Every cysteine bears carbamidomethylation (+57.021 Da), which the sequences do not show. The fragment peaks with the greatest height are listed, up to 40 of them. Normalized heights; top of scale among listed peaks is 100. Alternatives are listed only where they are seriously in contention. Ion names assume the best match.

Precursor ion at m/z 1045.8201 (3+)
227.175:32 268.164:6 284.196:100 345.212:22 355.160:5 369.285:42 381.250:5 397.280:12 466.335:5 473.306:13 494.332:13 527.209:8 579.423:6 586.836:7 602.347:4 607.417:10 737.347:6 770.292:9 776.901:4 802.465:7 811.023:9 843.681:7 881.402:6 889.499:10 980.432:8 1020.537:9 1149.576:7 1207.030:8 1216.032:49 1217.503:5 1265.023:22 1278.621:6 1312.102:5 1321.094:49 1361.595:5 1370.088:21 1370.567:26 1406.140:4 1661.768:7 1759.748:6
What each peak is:
284.196,b3
1321.094,y24-H3PO4 2+
1216.032,y22-H3PO4 2+
369.285,a4
227.175,b2
1370.567,y24 2+ iso1
345.212,y3
1265.023,y22 2+
1370.088,y24 2+
473.306,y4
494.332,b5
397.280,b4
889.499,y8
607.417,b6
1020.537,y9
527.209,int PEQGD
1149.576,y10
802.465,y7
1661.768,y15-H3PO4
1278.621,y11
268.164,int GLP
1759.748,y15
579.423,a6
355.160,int PEQ
466.335,a5
381.250,int LGLP
1406.140,y26-H3PO4 2+
602.347,y5
Peptide: LLGLPLPEQGDQDGS(ph)QEEEMSSLEKPTK
Probability: 99%
Modified residues: phosphorylation on S15
Elemental formula: C129H212N33O53PS
Calculated mass: 3134.4367 Da
Matched intensity: 87%
Backbone bonds with an ion: 14 of 27
Protein match: Nucleolar protein 12 (Nol12, Q8BG17)
Position in protein: 121-148
Precursor neutral mass: 3134.438 Da

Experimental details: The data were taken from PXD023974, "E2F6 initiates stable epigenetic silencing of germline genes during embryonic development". Material from Mus musculus was analysed. Experimental condition: strain: E14TG2a embryonic stem cells; material: nuclear extract; genotype: control (no tagged E2F6); treatment: anti-HA immunoprecipitation. These spectra were measured on Q Exactive Plus.